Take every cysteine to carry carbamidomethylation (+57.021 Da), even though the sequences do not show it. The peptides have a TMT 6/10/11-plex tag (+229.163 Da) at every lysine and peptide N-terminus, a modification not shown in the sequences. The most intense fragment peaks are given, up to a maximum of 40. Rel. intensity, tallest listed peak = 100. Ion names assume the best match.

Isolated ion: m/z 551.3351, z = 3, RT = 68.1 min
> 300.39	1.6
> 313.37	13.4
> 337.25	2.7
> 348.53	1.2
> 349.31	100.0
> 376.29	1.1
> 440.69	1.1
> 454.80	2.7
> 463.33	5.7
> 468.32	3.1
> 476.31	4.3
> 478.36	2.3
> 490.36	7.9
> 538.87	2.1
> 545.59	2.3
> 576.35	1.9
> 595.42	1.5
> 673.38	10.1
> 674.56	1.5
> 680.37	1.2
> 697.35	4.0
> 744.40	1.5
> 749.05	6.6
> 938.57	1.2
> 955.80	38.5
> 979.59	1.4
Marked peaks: 376.29 -> y1 +K, 463.33 -> y2 +S, 576.35 -> y3 +L, 673.38 -> y4 +P, 337.25 -> y4++, 955.80 -> y7 +PNA, 478.36 -> y7++, 697.35 -> b4, 349.31 -> b4++, 454.80 -> b6++ +PN, 979.59 -> b7 +A, 490.36 -> b7++, 538.87 -> b8++ +P, 468.32 -> b2-NH3, 545.59 -> p-H2O+++, 674.56 -> y4 M+1
Proposed peptide: RVPDPNAPLSK (almost certain, 99%)
Mods: only the fixed ones | Chemical formula: C68[13C]8H128N18[15N]2O20 | Intensity explained: 85% | Backbone bonds with an ion: 6 of 10 | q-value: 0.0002 | Measured neutral mass: 1650.983 Da

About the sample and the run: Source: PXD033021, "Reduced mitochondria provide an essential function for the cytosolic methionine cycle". This sample is of Paratrimastix pyriformis origin. Cleaved with trypsin. Setup: Orbitrap Fusion, CID. Fragment masses are of low resolution, good to about 0.5 m/z.